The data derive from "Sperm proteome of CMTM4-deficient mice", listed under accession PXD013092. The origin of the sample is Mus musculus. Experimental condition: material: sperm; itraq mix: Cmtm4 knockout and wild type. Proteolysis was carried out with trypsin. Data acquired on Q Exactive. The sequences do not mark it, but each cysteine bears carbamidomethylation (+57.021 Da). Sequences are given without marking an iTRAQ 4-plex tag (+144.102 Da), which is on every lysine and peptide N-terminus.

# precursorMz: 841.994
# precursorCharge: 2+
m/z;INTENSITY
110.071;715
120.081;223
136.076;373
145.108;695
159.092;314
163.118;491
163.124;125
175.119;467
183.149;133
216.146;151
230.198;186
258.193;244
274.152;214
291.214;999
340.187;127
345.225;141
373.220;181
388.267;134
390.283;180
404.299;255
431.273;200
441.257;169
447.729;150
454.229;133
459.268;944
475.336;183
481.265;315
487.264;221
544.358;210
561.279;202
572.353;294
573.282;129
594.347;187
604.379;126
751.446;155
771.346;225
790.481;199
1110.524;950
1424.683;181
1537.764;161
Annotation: {"110.071": "immonium H", "145.108": "intact tag", "159.092": "immonium W", "216.146": "b1", "291.214": "y1", "404.299": "y2", "475.336": "y3", "481.265": "b3", "594.347": "b4", "604.379": "y4", "790.481": "y6"}
Call: AHQLWLSVEALK 99%
Modified residues: only the fixed ones
Monoisotopic mass: 1681.9759 Da
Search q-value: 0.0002
Organism: Mus musculus